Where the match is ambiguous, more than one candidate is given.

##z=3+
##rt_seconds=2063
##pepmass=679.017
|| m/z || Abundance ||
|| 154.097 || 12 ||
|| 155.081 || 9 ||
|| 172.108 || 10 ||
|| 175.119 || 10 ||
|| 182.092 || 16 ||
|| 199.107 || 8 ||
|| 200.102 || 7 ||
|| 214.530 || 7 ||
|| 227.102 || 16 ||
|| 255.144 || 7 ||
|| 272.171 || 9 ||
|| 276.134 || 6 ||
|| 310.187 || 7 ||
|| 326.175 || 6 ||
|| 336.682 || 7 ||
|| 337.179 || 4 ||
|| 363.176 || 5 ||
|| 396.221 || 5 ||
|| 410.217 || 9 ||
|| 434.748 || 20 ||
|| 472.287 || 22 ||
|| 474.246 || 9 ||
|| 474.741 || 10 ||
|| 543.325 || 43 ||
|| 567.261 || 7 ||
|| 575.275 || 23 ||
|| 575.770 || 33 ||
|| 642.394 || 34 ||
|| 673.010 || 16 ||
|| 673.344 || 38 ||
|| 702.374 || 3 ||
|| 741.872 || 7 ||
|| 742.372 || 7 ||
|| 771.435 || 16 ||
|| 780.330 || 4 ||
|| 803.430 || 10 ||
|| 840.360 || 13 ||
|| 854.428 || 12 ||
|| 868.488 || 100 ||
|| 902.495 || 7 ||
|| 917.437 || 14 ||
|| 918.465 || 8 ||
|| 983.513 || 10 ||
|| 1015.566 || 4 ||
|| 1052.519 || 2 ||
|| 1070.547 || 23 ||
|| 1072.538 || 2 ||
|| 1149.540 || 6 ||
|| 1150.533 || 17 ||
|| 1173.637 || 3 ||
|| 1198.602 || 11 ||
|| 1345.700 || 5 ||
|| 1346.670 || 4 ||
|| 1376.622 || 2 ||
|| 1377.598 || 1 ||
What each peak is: 175.119 [y1], 272.171 [y2], 472.287 [y4], 543.325 [y5], 642.394 [y6], 771.435 [y7], 868.488 [y8], 434.748 [y8^2+], 983.513 [y9], 1070.547 [y10], 1198.602 [y11], 673.344 [y12^2+], 741.872 [y13^2+], 854.428 [y15^2+], 918.465 [y16^2+], 200.102 [b2], 1052.519 [b9], 255.144 [y2-17], 182.092 [b2-18], 310.187 [b3-18], 336.682 [b6-18^2+], 337.179 [b6-17^2+], 410.217 [b7-18^2+], 474.246 [b8-18^2+], 474.741 [b8-17^2+], 1149.540 [b10-18], 1150.533 [b10-17], 575.275 [b10-18^2+], 575.770 [b10-17^2+], 1376.622 [b12-17], 172.108 [a2], 673.010 [prec-18^3+], 199.107 [internal-PE-28], 227.102 [internal-PE], 276.134 [internal-FQ], 363.176 [internal-PQH], 742.372 [y13^2+ M+1]
Best candidate: QAKPQHFQSDPEVASLPR
P(correct): 0.99
Explained intensity: 84%
Bond coverage: 14 of 17
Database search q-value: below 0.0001
From protein: Sal-like protein 1 (Sall1, Q9ER74)
Protein positions: 6-23
Measured neutral mass: 2034.029 Da

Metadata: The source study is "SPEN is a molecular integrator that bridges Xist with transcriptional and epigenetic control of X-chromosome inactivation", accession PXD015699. Sample origin: Mus musculus. Proteolysis: trypsin. MS2 spectra: HCD, acquired on Q Exactive HF-X.